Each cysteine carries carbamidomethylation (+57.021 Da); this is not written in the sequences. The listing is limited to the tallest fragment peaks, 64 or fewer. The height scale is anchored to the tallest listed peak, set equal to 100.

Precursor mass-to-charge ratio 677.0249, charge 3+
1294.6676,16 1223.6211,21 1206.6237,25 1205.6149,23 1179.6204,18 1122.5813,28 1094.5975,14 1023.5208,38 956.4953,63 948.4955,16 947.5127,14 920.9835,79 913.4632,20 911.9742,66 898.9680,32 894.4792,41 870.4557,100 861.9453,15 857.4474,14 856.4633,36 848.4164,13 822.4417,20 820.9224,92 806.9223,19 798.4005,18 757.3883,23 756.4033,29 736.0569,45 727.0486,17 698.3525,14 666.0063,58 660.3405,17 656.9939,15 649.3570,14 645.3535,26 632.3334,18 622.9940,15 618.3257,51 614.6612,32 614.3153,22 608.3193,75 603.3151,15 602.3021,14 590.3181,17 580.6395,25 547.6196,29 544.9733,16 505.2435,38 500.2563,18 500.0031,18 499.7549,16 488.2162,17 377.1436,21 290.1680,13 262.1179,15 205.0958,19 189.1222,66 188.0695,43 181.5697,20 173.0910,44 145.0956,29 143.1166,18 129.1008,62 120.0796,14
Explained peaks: 870.4557 b15++; 820.9224 b14++; 920.9835 b16++; 911.9742 b16-H2O++; 189.1222 y2; 956.4953 b17++; 618.3257 b5; 505.2435 b4; 756.4033 b13++; 377.1436 int NFD; 913.4632 b8-NH3; 488.2162 b4-NH3; 861.9453 b15-NH3++; 947.5127 b17-H2O++; 698.3525 b6-NH3; 120.0796 immonium F; 290.1680 y3
Match: KNFDIPKSVRPNDEVTAV
Assignment confidence: 90%
Other contenders: -
Formula: C89H145N25O29; Calculated mass: 2028.0640 Da; Precursor error: -5.5 ppm; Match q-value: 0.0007; Protein: Prolactin-inducible protein (PIP, P12273); Residues: 38-55; Species: Homo sapiens; Precursor neutral mass: 2028.053 Da; Residues whose order the peaks leave open: K1-D4, P6-D13

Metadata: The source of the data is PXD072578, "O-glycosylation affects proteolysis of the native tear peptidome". Sample source (organism): Homo sapiens. Protease: none. How were the spectra acquired? On Orbitrap Eclipse, using HCD.